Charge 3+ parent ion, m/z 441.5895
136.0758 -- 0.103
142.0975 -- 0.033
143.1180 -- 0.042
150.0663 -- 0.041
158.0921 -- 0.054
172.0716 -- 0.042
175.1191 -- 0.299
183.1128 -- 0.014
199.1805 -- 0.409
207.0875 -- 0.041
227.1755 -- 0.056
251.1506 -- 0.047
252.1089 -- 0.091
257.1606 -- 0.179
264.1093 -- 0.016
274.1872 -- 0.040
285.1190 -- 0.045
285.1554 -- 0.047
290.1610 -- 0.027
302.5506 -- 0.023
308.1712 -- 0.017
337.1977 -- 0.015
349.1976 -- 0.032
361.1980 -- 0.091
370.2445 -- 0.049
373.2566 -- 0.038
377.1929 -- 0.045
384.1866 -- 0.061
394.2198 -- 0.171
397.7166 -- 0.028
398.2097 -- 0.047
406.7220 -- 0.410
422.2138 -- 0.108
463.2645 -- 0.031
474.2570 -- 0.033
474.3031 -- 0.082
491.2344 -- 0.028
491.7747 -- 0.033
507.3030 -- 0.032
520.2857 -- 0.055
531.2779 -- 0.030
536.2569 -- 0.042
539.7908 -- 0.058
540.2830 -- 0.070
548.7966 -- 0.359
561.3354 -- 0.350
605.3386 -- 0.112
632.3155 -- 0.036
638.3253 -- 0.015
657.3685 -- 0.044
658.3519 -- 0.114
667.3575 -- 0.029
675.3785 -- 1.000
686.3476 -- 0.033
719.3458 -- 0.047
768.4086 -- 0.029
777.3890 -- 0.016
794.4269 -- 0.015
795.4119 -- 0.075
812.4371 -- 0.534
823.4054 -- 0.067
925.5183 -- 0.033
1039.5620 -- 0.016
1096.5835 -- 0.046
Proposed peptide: LLGGGLHNSTVVR
Confidence: firm, 99%
Mods: none
Cleavages seen: 12 of 12
Matched peaks:
136.0758 -- 0.103 [unassigned]
142.0975 -- 0.033 [unassigned]
143.1180 -- 0.042 [unassigned]
150.0663 -- 0.041 [unassigned]
158.0921 -- 0.054 [y1-NH3]
172.0716 -- 0.042 [internal-GGG]
175.1191 -- 0.299 [y1]
183.1128 -- 0.014 [unassigned]
199.1805 -- 0.409 [a2]
207.0875 -- 0.041 [unassigned]
227.1755 -- 0.056 [b2]
251.1506 -- 0.047 [internal-LH]
252.1089 -- 0.091 [internal-HN]
257.1606 -- 0.179 [y2-NH3]
264.1093 -- 0.016 [unassigned]
274.1872 -- 0.040 [y2]
285.1190 -- 0.045 [unassigned]
285.1554 -- 0.047 [internal-LGGG]
290.1610 -- 0.027 [unassigned]
302.5506 -- 0.023 [unassigned]
308.1712 -- 0.017 [internal-GLH]
337.1977 -- 0.015 [unassigned]
349.1976 -- 0.032 [unassigned]
361.1980 -- 0.091 [unassigned]
370.2445 -- 0.049 [unassigned]
373.2566 -- 0.038 [y3]
377.1929 -- 0.045 [unassigned]
384.1866 -- 0.061 [unassigned]
394.2198 -- 0.171 [unassigned]
397.7166 -- 0.028 [y7-H2O++]
398.2097 -- 0.047 [y7-NH3++]
406.7220 -- 0.410 [y7++]
422.2138 -- 0.108 [internal-GLHN]
463.2645 -- 0.031 [y8++]
474.2570 -- 0.033 [unassigned]
474.3031 -- 0.082 [y4]
491.2344 -- 0.028 [unassigned]
491.7747 -- 0.033 [y9++]
507.3030 -- 0.032 [unassigned]
520.2857 -- 0.055 [y10++]
531.2779 -- 0.030 [unassigned]
536.2569 -- 0.042 [unassigned]
539.7908 -- 0.058 [y11-H2O++]
540.2830 -- 0.070 [y11-NH3++]
548.7966 -- 0.359 [y11++]
561.3354 -- 0.350 [y5]
605.3386 -- 0.112 [y12++]
632.3155 -- 0.036 [unassigned]
638.3253 -- 0.015 [unassigned]
657.3685 -- 0.044 [y6-H2O]
658.3519 -- 0.114 [y6-NH3]
667.3575 -- 0.029 [unassigned]
675.3785 -- 1.000 [y6]
686.3476 -- 0.033 [unassigned]
719.3458 -- 0.047 [unassigned]
768.4086 -- 0.029 [unassigned]
777.3890 -- 0.016 [unassigned]
794.4269 -- 0.015 [y7-H2O]
795.4119 -- 0.075 [y7-NH3]
812.4371 -- 0.534 [y7]
823.4054 -- 0.067 [unassigned]
925.5183 -- 0.033 [y8]
1039.5620 -- 0.016 [y10]
1096.5835 -- 0.046 [y11]

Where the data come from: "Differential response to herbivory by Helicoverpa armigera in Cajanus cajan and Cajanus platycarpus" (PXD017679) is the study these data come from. The sample under study is from Cajanus cajan. Sample details: material: leaf. Protein cleavage by trypsin. Instrument | Q Exactive HF.